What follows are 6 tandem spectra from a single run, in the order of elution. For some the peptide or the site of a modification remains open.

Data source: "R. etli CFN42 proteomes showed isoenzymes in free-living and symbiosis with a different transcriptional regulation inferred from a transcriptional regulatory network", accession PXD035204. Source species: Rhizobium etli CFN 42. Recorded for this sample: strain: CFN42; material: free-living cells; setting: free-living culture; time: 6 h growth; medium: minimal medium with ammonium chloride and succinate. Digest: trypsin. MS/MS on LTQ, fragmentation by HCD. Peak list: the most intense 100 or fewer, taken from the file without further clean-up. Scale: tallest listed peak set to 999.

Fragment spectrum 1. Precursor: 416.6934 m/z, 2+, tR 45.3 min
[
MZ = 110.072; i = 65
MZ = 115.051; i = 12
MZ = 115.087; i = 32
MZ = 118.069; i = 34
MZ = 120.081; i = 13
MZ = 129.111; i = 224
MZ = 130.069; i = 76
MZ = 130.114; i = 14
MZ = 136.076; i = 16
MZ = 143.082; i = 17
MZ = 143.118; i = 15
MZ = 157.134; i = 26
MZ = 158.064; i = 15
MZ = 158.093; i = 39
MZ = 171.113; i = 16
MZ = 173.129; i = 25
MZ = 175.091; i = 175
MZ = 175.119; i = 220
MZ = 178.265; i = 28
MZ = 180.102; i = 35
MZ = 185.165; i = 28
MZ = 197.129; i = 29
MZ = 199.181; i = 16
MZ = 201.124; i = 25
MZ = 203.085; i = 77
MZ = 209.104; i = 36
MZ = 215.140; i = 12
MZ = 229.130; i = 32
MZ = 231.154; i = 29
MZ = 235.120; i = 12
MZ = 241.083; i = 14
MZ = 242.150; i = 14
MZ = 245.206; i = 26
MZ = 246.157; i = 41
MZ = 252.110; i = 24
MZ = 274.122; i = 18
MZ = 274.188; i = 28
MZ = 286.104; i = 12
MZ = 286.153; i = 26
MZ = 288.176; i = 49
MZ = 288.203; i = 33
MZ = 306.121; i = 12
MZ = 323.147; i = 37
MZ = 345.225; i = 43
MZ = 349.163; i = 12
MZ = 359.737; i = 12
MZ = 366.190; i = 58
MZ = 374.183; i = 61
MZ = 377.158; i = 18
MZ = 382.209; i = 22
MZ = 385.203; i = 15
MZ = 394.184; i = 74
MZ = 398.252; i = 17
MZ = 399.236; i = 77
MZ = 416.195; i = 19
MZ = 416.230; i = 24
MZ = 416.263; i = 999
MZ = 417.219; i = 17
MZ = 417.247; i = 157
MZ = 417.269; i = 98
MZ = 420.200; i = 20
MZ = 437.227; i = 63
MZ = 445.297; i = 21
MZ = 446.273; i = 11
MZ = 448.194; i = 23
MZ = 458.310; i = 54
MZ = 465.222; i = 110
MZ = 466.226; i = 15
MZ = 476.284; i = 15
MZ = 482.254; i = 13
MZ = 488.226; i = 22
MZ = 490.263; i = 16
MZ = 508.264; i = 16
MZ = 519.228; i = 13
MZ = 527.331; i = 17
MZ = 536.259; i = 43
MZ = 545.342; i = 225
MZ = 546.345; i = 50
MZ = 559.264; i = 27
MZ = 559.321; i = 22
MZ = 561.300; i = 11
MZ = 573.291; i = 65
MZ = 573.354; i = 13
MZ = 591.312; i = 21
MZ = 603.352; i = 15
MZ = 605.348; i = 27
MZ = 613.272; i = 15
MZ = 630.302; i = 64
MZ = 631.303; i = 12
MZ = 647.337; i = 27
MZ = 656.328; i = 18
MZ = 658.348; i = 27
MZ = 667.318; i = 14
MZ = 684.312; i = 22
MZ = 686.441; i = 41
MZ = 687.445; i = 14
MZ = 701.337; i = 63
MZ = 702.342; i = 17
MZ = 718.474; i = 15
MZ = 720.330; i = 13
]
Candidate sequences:
- MAAANHAF, likely, 80%
- other, long shot, 20%
Fragment assignments:
ion	m/z
a2	175.091
b2	203.085
imm. H	110.072
y6	630.302
y7	701.337
y3	374.183
y5	559.264
y7-NH3	684.312
y4	488.226
b3	274.122
y7 M+1	702.342
y6-NH3	613.272
imm. F	120.081
y6 M+1	631.303

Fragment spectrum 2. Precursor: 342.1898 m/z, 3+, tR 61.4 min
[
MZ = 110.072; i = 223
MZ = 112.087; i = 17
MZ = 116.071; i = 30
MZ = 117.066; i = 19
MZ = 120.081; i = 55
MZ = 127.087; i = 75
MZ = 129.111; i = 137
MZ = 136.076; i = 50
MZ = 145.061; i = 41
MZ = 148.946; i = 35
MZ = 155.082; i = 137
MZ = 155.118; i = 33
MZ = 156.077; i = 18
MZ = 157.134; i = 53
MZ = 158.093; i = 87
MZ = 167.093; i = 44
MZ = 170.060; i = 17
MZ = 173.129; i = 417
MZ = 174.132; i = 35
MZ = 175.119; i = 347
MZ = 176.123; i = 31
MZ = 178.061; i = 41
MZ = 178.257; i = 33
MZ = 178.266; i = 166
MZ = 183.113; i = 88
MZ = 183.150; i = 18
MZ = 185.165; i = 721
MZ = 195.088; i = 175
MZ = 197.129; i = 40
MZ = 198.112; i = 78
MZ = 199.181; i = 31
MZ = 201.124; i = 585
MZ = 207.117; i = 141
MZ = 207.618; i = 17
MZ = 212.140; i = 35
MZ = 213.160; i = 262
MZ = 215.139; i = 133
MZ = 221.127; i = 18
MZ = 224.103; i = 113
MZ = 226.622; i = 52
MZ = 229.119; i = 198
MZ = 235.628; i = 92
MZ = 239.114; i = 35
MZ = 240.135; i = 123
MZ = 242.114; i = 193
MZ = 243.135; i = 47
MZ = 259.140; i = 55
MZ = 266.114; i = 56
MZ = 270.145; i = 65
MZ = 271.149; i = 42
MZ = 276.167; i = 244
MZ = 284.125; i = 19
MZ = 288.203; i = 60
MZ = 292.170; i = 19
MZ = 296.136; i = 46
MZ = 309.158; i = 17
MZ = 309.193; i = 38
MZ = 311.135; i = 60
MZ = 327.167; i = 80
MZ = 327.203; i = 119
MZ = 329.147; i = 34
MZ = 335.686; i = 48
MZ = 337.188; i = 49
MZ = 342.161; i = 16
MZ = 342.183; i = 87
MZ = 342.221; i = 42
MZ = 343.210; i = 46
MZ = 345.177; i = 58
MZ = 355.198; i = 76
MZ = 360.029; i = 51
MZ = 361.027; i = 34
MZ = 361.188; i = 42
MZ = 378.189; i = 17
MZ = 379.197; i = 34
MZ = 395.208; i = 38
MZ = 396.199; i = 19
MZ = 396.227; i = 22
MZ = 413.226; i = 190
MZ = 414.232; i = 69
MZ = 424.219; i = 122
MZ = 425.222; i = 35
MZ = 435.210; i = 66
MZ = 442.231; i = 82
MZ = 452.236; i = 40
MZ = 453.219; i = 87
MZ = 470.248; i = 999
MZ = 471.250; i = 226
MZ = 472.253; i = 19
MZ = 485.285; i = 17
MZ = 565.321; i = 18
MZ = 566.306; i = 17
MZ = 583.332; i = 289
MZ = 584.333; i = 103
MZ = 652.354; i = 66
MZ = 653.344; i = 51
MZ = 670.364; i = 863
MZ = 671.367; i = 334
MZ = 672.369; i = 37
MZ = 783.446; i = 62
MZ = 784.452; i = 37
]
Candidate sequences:
- PGSISIGHTR, near certain, 99%
Fragment assignments:
ion	m/z
y4	470.248
y6	670.364
internal SI	201.124
internal SI-CO	173.129
y1	175.119
y6 M+1	671.367
y5	583.332
y2	276.167
y4 M+1	471.250
imm. H	110.072
b3	242.114
y3	413.226
internal GH	195.088
y3(2+)	207.117
b2	155.082
b5-H2O	424.219
a4	327.203
b3-H2O	224.103
y5 M+1	584.333
y4(2+)	235.628
internal SI-H2O	183.113
y1-NH3	158.093
y4-NH3	453.219
b5	442.231
y3-H2O(2+)	198.112
b4	355.198
a2	127.087
y3 M+1	414.232
y6-H2O	652.354
y7	783.446
internal GSIS	345.177
y2-NH3	259.140
y4-H2O(2+)	226.622
y6-NH3	653.344
b4-H2O	337.188
y6(2+)	335.686
internal GHT	296.136
internal GH-CO	167.093
internal GS	145.061
y4-H2O	452.236
y7 M+1	784.452
y6 M+2	672.369
b5-H2O M+1	425.222
internal HT	239.114
internal SI-CO M+1	174.132
y1 M+1	176.123
y4 M+2	472.253
y5(2+)	292.170
internal GS-CO	117.066
y3-NH3	396.199
y5-H2O	565.321
y5-NH3	566.306
imm. R-NH3	112.087
y3(2+) M+1	207.618

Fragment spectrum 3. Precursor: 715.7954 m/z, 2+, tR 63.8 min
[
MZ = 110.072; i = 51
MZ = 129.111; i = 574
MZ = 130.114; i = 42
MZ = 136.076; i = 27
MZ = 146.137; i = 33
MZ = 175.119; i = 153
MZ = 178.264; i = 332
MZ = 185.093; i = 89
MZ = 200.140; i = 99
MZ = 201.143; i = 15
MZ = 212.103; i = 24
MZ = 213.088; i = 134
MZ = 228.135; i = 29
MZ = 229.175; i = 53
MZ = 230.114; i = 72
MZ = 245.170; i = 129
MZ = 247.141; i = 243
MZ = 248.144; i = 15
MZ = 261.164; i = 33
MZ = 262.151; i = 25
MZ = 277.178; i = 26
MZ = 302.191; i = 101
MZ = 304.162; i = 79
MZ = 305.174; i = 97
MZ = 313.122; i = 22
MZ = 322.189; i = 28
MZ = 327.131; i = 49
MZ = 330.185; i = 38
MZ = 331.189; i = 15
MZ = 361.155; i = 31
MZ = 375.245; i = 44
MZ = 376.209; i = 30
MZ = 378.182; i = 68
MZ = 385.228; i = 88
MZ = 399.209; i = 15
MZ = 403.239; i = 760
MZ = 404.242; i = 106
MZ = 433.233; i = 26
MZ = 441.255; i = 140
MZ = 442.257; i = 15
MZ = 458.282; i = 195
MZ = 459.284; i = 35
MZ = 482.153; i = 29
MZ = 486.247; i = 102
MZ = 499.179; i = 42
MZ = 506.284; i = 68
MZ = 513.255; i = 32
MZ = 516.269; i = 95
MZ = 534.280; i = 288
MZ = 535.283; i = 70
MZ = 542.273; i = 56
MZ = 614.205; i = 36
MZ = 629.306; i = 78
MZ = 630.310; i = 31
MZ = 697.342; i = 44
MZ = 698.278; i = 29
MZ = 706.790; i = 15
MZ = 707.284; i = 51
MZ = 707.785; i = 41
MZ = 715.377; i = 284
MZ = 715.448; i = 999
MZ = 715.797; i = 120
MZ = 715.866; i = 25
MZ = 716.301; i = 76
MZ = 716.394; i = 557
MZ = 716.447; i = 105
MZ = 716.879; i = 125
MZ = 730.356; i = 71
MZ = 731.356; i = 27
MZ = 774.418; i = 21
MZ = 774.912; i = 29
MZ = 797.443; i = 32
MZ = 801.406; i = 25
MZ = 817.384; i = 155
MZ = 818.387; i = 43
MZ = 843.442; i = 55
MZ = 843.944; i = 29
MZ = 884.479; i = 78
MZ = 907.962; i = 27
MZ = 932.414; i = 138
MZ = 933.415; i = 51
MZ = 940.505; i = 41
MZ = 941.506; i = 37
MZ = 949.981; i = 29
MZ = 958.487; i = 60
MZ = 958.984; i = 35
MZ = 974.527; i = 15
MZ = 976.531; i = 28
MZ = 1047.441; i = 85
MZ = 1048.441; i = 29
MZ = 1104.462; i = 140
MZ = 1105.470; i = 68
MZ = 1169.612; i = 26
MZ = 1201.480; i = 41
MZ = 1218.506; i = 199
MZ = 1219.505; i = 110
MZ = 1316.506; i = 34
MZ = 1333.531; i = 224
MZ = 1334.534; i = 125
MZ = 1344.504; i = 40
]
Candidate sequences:
- PDNGDDSTSGYFR, near certain, 99%
Fragment assignments:
ion	m/z
y12	1333.531
y11	1218.506
y7	817.384
y1	175.119
y10	1104.462
y8	932.414
b2	213.088
y12 M+1	1334.534
precursor(2+)	715.797
y11 M+1	1219.505
a2	185.093
y9	1047.441
y5	629.306
precursor(2+) M+1	716.301
y6	730.356
y10 M+1	1105.470
y4	542.273
precursor-NH3(2+)	707.284
y8 M+1	933.415
b3	327.131
y7 M+1	818.387
b5	499.179
precursor-NH3(2+) M+1	707.785
y11-NH3	1201.480
b6	614.205
y12-NH3	1316.506
y5 M+1	630.310
b5-NH3	482.153
y9 M+1	1048.441
y2	322.189
imm. Y	136.076
y6 M+1	731.356
precursor-H2O(2+)	706.790

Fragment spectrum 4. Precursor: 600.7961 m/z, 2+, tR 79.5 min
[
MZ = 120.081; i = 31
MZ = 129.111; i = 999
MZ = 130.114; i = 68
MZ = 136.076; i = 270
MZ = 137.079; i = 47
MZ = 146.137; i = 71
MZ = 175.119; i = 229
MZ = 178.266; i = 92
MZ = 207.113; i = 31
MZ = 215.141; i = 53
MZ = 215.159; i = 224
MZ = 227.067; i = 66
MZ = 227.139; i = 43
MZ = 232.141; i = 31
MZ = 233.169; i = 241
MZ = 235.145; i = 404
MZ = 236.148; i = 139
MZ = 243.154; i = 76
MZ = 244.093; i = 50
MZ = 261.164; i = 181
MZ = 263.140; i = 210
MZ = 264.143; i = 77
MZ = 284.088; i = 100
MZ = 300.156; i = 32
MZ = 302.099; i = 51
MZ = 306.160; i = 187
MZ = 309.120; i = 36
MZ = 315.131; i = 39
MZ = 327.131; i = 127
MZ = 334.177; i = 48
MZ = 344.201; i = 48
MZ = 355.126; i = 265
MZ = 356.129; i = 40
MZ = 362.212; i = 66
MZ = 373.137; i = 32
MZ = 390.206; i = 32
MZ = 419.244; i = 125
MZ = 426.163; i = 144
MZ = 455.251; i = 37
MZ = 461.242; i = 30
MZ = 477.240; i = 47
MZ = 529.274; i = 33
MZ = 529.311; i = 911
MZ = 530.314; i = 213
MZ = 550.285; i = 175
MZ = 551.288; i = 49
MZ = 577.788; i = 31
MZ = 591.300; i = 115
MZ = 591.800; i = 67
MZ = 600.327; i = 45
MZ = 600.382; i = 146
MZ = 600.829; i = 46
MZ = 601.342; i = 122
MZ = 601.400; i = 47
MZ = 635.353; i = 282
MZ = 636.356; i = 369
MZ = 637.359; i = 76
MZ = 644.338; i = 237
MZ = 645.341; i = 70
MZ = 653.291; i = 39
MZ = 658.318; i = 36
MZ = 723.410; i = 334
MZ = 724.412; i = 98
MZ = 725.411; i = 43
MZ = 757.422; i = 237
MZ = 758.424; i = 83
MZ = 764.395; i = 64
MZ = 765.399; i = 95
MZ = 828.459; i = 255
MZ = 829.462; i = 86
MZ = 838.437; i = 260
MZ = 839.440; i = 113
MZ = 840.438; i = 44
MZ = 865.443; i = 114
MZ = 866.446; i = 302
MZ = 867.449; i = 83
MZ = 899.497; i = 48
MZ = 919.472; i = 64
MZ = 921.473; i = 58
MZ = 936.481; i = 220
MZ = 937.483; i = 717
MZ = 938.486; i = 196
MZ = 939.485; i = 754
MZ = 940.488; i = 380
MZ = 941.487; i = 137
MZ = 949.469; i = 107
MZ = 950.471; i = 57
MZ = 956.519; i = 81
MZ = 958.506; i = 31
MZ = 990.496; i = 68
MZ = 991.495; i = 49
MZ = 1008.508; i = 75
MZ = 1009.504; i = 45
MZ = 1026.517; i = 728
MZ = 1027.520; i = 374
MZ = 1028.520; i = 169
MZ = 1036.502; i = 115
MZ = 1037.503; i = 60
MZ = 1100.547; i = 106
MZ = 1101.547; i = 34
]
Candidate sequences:
- Q[Deamidated]DGAALDPSLGR, near certain, 99%
Fragment assignments:
ion	m/z
y5	529.311
y10-NH3	939.485
y10-NH3 M+1	940.488
b4-H2O	355.126
y8	828.459
y6	644.338
y7	757.422
y1	175.119
y5 M+1	530.314
b5-H2O	426.163
y10-NH3 M+2	941.487
b3-H2O	284.088
y8 M+1	829.462
y7 M+1	758.424
y10	956.519
y6 M+1	645.341
b2-H2O	227.067
b3	302.099
internal DGA	244.093
y9	899.497
b4-H2O M+1	356.129
internal DGAA	315.131
b4	373.137
internal ALD	300.156
y2	232.141

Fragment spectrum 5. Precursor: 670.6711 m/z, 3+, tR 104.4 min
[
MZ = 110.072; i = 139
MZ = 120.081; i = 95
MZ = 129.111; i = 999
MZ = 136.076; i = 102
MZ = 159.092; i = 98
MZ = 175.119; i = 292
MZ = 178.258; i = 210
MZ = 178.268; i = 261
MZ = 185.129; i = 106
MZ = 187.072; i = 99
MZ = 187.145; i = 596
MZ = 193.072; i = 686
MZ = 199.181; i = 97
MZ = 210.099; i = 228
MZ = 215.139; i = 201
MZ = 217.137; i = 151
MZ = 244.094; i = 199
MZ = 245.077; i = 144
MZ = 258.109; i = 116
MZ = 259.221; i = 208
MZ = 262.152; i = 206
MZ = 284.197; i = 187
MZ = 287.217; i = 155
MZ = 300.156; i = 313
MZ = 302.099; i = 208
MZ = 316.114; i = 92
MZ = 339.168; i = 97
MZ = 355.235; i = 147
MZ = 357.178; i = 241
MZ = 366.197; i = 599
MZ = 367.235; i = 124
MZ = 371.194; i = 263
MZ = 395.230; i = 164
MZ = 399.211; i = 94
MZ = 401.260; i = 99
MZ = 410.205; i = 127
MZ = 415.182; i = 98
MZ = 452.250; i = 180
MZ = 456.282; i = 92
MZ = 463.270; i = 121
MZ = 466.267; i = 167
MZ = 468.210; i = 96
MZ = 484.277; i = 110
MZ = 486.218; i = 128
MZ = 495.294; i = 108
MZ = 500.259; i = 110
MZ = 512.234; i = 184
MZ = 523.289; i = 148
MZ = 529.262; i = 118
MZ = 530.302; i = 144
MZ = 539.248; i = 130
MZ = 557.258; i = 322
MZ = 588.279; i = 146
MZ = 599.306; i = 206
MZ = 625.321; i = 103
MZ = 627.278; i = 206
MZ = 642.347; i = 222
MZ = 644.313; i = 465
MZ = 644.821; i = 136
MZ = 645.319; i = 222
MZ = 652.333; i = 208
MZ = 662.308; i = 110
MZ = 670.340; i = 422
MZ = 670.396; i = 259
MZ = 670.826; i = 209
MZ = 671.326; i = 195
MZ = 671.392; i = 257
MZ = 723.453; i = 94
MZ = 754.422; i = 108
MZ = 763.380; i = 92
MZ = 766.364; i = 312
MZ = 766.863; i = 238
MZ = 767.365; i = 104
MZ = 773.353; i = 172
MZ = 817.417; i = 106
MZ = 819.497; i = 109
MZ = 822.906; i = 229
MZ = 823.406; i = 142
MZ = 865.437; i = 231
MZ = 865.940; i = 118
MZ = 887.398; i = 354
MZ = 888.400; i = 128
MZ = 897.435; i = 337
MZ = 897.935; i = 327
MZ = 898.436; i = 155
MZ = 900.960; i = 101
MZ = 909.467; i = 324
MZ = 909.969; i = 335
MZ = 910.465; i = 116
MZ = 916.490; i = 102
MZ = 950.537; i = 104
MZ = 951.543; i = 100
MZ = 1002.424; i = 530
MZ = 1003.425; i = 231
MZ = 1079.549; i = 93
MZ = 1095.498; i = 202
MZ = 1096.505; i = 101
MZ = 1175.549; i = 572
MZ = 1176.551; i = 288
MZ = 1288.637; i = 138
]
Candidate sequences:
- TLDEAASHLAHVDGVM[Oxidation]LGR selected as M+2, likely, 70%
- other, long shot, 30%
Fragment assignments:
ion	m/z
a2	187.145
y17(2+)	897.435
y17(2+) M+1	897.935
y1	175.119
y17-CH4SO(2+)	865.437
y12-NH3(2+)	652.333
b2	215.139
b5-H2O	512.234
y17(2+) M+2	898.436
imm. H	110.072
y17-CH4SO(2+) M+1	865.940
y9(2+)	500.259
y7	763.380

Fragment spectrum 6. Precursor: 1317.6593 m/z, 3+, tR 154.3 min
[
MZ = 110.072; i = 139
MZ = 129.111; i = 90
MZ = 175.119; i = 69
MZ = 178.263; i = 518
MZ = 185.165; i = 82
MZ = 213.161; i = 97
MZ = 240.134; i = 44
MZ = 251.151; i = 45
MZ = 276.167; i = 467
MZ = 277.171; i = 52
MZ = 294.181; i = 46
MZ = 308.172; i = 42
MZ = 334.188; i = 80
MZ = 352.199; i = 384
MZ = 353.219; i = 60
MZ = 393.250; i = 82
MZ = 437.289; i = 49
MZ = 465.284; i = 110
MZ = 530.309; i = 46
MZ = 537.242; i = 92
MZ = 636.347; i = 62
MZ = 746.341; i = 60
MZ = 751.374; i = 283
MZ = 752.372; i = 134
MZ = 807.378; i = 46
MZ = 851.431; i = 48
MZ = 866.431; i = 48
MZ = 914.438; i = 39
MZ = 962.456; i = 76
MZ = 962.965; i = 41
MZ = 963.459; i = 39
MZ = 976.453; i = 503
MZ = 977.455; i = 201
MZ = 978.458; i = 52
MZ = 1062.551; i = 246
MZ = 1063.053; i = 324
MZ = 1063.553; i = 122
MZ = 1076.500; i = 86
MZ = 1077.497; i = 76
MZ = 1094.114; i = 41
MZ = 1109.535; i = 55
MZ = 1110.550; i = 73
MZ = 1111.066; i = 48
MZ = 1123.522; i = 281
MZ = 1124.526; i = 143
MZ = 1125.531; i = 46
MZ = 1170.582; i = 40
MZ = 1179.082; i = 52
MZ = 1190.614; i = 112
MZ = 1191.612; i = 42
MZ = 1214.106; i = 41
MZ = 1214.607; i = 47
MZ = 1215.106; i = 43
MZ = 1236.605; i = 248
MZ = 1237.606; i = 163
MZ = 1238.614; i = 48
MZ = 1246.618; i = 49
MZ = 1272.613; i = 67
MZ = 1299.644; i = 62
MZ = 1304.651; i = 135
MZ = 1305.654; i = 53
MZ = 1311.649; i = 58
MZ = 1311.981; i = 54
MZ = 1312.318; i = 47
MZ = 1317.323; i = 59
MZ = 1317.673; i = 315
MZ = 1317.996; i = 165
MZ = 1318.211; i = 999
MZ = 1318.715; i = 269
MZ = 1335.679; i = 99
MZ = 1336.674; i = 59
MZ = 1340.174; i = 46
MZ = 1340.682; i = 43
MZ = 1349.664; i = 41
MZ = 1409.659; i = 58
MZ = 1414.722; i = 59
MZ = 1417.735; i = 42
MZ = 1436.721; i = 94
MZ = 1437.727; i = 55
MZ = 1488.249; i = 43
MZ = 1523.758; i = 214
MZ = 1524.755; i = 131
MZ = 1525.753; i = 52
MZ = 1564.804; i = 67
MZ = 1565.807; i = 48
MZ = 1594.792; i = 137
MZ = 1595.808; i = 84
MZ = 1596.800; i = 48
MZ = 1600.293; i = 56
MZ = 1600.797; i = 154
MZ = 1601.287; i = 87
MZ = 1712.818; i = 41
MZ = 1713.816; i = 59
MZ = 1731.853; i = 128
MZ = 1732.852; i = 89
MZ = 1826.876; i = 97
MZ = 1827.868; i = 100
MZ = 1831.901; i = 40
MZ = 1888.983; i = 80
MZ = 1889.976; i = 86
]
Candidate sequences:
- LTHIGNDPFNYHGFVNPPVVHASTVLFPNAATMDTR selected as M+1, near certain, 99%
Fragment assignments:
ion	m/z
y9	976.453
y2	276.167
b3	352.199
y20(2+) M+1	1063.053
b7	751.374
y10	1123.522
y11	1236.605
y20(2+)	1062.551
y14	1523.758
y9 M+1	977.455
y11 M+1	1237.606
y29(2+) M+1	1600.797
y10 M+1	1124.526
imm. H	110.072
y15	1594.792
b7 M+1	752.372
y14 M+1	1524.755
y16	1731.853
y20(2+) M+2	1063.553
b4	465.284
b16 M+1	1827.868
y12	1335.679
internal VL	213.161
b16	1826.876
y13	1436.721
y16 M+1	1732.852
y29(2+) M+2	1601.287
y15 M+1	1595.808
internal PPVV	393.250
internal VL-CO	185.165
b3-H2O	334.188
b17(2+)	962.456
y1	175.119
b11	1272.613
b24-NH3(2+)	1299.644
b6	636.347
y12 M+1	1336.674
precursor(3+)	1317.323
b15 M+1	1713.816
precursor-NH3(3+)	1311.649
b12	1409.659
y29(2+)	1600.293
y13 M+1	1437.727
b10	1109.535
precursor-NH3(3+) M+1	1311.981
y2 M+1	277.171
y9 M+2	978.458
y14 M+2	1525.753
a4	437.289
y21-NH3(2+)	1111.066
y11 M+2	1238.614
y15 M+2	1596.800
y16(2+)	866.431
b22(2+) M+1	1214.607
precursor-NH3(3+) M+2	1312.318
internal PPVVH	530.309
internal PPV	294.181
b14(2+)	807.378
y10 M+2	1125.531
internal HI	251.151
b22(2+) M+2	1215.106
internal HIG	308.172
b15	1712.818
b17(2+) M+1	962.965
b22(2+)	1214.106
b17(2+) M+2	963.459